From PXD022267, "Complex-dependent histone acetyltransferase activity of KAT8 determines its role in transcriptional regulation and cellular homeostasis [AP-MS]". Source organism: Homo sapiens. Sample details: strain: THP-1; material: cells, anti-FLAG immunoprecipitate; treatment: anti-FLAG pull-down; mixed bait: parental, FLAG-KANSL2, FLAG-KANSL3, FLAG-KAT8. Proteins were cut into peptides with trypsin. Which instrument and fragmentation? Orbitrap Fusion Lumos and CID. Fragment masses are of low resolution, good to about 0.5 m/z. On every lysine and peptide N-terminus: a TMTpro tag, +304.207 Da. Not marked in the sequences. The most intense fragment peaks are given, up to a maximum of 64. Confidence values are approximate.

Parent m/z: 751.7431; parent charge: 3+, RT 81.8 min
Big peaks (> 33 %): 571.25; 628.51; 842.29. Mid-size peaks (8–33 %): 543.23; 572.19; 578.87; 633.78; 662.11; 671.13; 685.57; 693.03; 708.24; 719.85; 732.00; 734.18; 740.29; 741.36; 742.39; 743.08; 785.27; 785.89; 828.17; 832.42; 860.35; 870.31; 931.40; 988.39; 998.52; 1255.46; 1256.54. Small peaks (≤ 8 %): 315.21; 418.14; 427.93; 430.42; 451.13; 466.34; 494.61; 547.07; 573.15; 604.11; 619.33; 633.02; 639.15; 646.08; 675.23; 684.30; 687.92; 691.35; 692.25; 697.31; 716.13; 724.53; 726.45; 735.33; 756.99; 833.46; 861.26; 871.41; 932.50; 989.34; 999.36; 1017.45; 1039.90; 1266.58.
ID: LEQGQAGPAVQEGLPEGLR - firm, 99%
Mods: only the fixed ones
Error: -0.5 ppm
Share of listed intensity explained: 70%
Bond coverage: 13 of 18
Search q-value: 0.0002
Protein match: Ras-related protein Rab-44 (RAB44, Q7Z6P3)
Organism: Homo sapiens
Peak identities:
418.14,b(1)
543.23,b(8)++
571.25,y(5)
572.19,y(5) iso1
578.87,b(9)++
619.33,b(10)-H2O++
628.51,b(10)++
633.78,y(12)++
662.11,y(13)++
675.23,b(3)
684.30,y(6)
692.25,b(11)++
697.31,y(14)++
741.36,y(7)
742.39,y(7) iso1
756.99,b(12)++
785.89,b(13)++
832.42,a(5)
842.29,b(14)++ or b(5)-H2O
860.35,b(5)
861.26,b(5) iso1
870.31,y(8)
871.41,y(8) iso1
931.40,b(6)
932.50,b(6) iso1
988.39,b(7)
989.34,b(7) iso1
998.52,y(9)
999.36,y(9) iso1
1039.90,b(18)++
1255.46,b(10)
1256.54,b(10) iso1